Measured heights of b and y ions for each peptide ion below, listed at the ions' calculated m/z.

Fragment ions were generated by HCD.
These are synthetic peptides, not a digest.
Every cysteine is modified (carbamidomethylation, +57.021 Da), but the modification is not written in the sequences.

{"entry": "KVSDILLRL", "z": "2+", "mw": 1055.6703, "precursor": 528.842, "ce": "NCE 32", "moz": [132.10, 228.17, 288.20, 315.20, 401.29, 430.23, 463.30, 514.37, 627.46, 656.40, 742.48, 829.51, 928.58], "rel": [2, 8, 2, 1, 4, 4, 2, 9, 23, 1, 11, 100, 45], "ann": ["y1", "b2", "y2", "b3", "y3", "b4", "b8++", "y4", "y5", "b6", "y6", "y7", "y8"]}

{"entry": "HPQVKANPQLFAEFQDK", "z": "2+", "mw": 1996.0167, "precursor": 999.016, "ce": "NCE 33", "moz": [147.11, 235.12, 262.14, 363.18, 390.20, 462.25, 537.27, 557.31, 590.34, 661.38, 666.31, 730.89, 737.35, 768.40, 775.42, 804.42, 868.45, 881.96, 884.41, 925.96, 930.49, 997.50, 1000.53, 1113.62, 1125.56, 1222.61, 1260.68, 1331.72, 1336.65, 1407.69, 1460.76, 1535.79, 1634.85], "rel": [7, 100, 24, 10, 22, 11, 54, 7, 2, 4, 24, 9, 34, 6, 15, 2, 2, 2, 29, 5, 37, 15, 6, 6, 2, 40, 6, 2, 11, 17, 6, 10, 11], "ann": ["y1", "b2", "y2", "b3", "y3", "b4", "y4", "b10++", "b5", "b6", "y5", "b13++", "y6", "y13++", "b7", "b14++", "b15++", "y15++", "y7", "b16++", "y16++", "y8", "b9", "b10", "y9", "y10", "b11", "b12", "y11", "y12", "b13", "y13", "y14"]}

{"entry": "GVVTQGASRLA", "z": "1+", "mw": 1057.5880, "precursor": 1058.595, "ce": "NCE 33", "moz": [157.10, 357.21, 359.24, 446.27, 485.27, 517.31, 542.29, 574.33, 613.33, 700.36, 702.39, 856.46, 969.55], "rel": [3, 21, 12, 13, 24, 8, 10, 25, 18, 8, 10, 100, 31], "ann": ["b2", "b4", "y3", "y4", "b5", "y5", "b6", "y6", "b7", "b8", "y7", "b9", "b10"]}

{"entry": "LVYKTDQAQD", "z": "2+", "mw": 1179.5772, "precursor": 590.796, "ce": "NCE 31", "moz": [134.04, 213.16, 262.10, 333.14, 376.22, 424.73, 460.25, 720.39, 805.37, 848.45, 919.49, 968.43, 1067.50], "rel": [8, 97, 34, 10, 6, 11, 6, 7, 15, 26, 42, 100, 12], "ann": ["y1", "b2", "y2", "y3", "b3", "b7++", "b8++", "b6", "y7", "b7", "b8", "y8", "y9"]}